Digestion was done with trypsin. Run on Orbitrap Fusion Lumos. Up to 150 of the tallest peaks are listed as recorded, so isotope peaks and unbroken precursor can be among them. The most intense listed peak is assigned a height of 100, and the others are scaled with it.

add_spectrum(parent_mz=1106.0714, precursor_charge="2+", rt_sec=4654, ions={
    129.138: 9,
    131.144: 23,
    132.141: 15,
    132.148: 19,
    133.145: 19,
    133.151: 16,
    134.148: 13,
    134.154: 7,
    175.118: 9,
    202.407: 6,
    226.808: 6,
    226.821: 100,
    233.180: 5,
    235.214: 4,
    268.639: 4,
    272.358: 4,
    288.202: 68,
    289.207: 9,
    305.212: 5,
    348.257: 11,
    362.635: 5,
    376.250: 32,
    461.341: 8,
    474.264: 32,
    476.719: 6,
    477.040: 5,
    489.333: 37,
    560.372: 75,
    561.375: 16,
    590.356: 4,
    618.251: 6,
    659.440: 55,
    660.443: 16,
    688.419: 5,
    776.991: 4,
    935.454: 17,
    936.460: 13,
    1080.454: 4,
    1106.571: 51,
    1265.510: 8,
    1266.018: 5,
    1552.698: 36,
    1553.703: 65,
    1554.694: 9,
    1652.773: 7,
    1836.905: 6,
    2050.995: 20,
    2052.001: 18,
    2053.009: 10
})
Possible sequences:
* (+304.21)-AIAVPGSFNDQFADADIR (confidence 90%)
Mods: a TMTpro tag on the N-terminus
Theoretical neutral mass: 2210.1292 Da
Error: -0.4 ppm
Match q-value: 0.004
Measured neutral mass: 2210.128 Da
Annotated peaks: 175.118: y1 | 288.202: y2 | 474.264: y4 | 935.454: y8 | 1552.698: y14 | 376.250: b1 | 489.333: b2 | 560.372: b3 | 659.440: b4 | 348.257: a1 | 461.341: a2 | 618.251: int(PGSFND) | 305.212: cleaved tag | 129.138: reporter ion | 131.144: reporter ion | 132.141: reporter ion | 132.148: reporter ion | 133.145: reporter ion | 133.151: reporter ion | 134.148: reporter ion | 134.154: reporter ion | 289.207: y2 13C | 561.375: b3 13C | 660.443: b4 13C | 936.460: y8 13C | 1553.703: y14 13C | 1554.694: y14 13C2